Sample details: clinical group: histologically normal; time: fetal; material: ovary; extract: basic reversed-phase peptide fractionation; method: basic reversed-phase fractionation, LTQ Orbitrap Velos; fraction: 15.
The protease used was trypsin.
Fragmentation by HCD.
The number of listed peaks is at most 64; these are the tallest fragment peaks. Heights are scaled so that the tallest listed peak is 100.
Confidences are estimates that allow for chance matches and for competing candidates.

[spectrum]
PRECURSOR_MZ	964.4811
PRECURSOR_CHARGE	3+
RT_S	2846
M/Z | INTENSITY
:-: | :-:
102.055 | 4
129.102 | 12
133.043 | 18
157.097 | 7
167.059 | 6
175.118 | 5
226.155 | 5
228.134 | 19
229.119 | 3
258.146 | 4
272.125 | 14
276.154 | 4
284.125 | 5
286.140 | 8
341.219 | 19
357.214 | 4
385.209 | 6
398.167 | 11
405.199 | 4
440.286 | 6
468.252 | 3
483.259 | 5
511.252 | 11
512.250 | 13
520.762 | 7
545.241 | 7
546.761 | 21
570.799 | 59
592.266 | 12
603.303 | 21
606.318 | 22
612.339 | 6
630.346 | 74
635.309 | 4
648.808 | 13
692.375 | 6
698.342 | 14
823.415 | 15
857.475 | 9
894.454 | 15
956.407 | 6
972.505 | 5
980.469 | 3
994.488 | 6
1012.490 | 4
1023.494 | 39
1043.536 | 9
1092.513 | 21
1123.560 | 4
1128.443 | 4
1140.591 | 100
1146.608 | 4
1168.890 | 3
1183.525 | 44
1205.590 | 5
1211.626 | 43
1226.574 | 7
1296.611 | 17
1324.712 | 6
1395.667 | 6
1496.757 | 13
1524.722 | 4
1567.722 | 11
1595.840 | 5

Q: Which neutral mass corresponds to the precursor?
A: Neutral mass: 2890.421 Da; formula: (m/z − 1.00728) × 3.

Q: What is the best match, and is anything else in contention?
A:
1. [Carbamyl]-LALVHDMAEC[Carbamidomethyl]IVGDIAPADNIPKEEK (prob. 99%)

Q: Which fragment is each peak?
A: 276.154 is y2 | 405.199 is y3 | 630.346 is y5 | 857.475 is y7 | 972.505 is y8 | 1043.536 is y9 | 1140.591 is y10 | 570.799 is y10^2+ | 1211.626 is y11 | 606.318 is y11^2+ | 1324.712 is y12 | 1496.757 is y14 | 1595.840 is y15 | 1226.574 is y22^2+ | 157.097 is b1 | 228.134 is b2 | 341.219 is b3 | 440.286 is b4 | 692.375 is b6 | 823.415 is b7 | 894.454 is b8 | 1023.494 is b9 | 512.250 is b9^2+ | 1183.525 is b10 | 592.266 is b10^2+ | 1296.611 is b11 | 648.808 is b11^2+ | 1395.667 is b12 | 698.342 is b12^2+ | 1567.722 is b14 | 258.146 is y2-18 | 612.339 is y5-18 | 1123.560 is y10-17 | 129.102 is a1 | 226.155 is PK internal | 229.119 is DI internal | 272.125 is VGD internal | 284.125 is PAD internal | 286.140 is GDI internal | 385.209 is IVGD internal | 398.167 is PADN internal | 511.252 is PADNI internal | 102.055 is imm. E | 133.043 is imm. C(cam)